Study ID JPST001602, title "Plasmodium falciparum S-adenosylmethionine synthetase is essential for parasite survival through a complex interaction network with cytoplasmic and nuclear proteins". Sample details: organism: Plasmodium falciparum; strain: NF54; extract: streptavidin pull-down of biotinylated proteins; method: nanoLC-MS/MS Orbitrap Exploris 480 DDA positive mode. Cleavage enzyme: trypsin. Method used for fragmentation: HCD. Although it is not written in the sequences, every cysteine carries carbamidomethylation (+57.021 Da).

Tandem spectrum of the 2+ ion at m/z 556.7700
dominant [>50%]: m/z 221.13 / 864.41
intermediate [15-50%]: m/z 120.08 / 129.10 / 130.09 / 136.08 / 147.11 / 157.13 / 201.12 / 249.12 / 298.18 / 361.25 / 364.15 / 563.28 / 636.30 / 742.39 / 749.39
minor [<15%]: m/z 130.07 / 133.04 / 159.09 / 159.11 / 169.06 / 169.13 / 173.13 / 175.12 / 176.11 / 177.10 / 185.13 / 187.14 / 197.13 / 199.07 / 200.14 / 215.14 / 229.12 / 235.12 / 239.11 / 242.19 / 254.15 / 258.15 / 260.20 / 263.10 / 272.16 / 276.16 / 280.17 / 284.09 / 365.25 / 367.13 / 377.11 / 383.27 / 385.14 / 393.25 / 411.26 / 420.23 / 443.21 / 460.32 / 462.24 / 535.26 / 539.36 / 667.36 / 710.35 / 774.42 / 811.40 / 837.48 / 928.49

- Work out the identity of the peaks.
  * 120.08 = imm(F)
* 129.10 = y1-H2O+
* 130.09 = y1-NH3+
* 133.04 = imm(C(cam))
* 147.11 = y1+
* 187.14 = int. IT-CO
* 197.13 = int. IT-H2O
* 201.12 = int. DI-CO
* 215.14 = int. IT
* 221.13 = a2+
* 229.12 = int. DI
* 242.19 = y2-H2O+
* 249.12 = b2+
* 260.20 = y2+
* 263.10 = int. FD
* 364.15 = b3+
* 377.11 = int. TDC
* 420.23 = y3+
* 535.26 = y4+
* 636.30 = y5+
* 749.39 = y6+
* 864.41 = y7+

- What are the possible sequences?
    TFDITDCLK	0.99

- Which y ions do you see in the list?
  y1, y2, y3, y4, y5, y6 and y7.

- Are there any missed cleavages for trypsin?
  No site was missed.

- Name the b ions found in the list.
  b2 and b3.